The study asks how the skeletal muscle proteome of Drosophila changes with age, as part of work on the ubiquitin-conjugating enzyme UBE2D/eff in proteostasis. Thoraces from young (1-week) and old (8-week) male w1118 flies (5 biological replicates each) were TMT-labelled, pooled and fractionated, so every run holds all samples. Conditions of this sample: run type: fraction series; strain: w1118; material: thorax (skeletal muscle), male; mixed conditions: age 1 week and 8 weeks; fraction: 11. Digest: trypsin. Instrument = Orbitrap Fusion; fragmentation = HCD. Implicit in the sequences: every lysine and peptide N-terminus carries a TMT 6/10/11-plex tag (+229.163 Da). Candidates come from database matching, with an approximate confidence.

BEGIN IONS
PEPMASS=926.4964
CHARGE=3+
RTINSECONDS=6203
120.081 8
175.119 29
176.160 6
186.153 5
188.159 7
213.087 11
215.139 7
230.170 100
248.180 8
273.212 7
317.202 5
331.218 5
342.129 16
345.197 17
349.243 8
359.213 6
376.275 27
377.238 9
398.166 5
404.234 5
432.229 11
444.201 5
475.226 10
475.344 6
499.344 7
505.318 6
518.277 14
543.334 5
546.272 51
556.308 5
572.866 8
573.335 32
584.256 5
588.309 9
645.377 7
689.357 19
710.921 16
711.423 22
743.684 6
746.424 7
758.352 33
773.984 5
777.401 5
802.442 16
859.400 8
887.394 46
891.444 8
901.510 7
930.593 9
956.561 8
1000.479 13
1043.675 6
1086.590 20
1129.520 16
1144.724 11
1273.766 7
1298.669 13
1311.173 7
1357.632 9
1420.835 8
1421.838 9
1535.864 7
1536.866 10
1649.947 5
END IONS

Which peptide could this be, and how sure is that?
DSNPDEIEIDFETLKPSTLR (99%)

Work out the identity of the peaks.
175.12 → y1
573.34 → y5
930.59 → y6
1043.68 → y7
1144.72 → y8
572.87 → y8^2
1273.77 → y9
1420.84 → y10
710.92 → y10^2
1535.86 → y11
345.20 → b1
432.23 → b2
546.27 → b3
758.35 → b5
887.39 → b6
1000.48 → b7
1129.52 → b8
1357.63 → b10
556.31 → y5-NH3
317.20 → a1
404.23 → a2
518.28 → a3
859.40 → a6
213.09 → int PD
215.14 → int TL
342.13 → int PDE
584.26 → int PDEIE
120.08 → Imm-F
230.17 → whole tag
711.42 → y10^2 M+1
1421.84 → y10 M+1
1536.87 → y11 M+1

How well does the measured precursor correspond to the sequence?
The calculated m/z equals 926.4918; accordingly, the error equals +4.9 ppm.